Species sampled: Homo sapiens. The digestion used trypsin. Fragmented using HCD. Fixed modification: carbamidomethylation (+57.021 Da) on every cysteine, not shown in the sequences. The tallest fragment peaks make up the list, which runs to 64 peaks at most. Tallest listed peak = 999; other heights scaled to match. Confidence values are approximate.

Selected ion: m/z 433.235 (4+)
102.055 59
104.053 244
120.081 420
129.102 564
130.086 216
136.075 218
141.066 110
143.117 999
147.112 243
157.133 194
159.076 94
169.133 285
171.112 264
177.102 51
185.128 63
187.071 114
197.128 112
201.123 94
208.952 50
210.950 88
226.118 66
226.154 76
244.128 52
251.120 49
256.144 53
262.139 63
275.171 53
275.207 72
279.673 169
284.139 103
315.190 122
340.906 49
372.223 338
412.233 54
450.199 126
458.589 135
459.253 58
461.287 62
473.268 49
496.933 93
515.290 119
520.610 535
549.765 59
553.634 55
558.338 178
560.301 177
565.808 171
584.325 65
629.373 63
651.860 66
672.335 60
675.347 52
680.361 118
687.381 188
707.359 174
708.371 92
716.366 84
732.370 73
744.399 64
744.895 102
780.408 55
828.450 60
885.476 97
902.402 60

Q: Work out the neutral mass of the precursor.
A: That works out to 1728.911 Da: (m/z − 1.00728) × 4.

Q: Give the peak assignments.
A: y1 +K (147.112) | y2 +D (262.139) | y4 +GM (450.199) | y6 +PK (675.347) | y7 +G (732.370) | y12^2 (651.860) | y13^2 +A (687.381) | y13^3 (458.589) | y14^2 +D (744.895) | y14^3 (496.933) | y15^2 +A (780.408) | y15^3 (520.610) | y16^3 +V (553.634) | b2 +AV (171.112) | b9 (885.476) | y1-H2O (129.102) | y1-NH3 (130.086) | y2-H2O (244.128) | b7-NH3 (680.361) | a2 (143.117) | internal AI-CO (157.133) | internal AD-CO (159.076) | internal AI (185.128) | internal AD (187.071) | internal SL (201.123) | internal PK (226.154) | imm(M) (104.053)

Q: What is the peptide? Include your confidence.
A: AVADAIRTSLGPKGMDK, almost certain, 99%

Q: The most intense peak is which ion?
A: The peak at m/z 143.117 is the ion a2, which here means the first 2 residues (AV), charge 1+, minus CO.

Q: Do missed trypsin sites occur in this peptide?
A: 2 (after R7 and K13).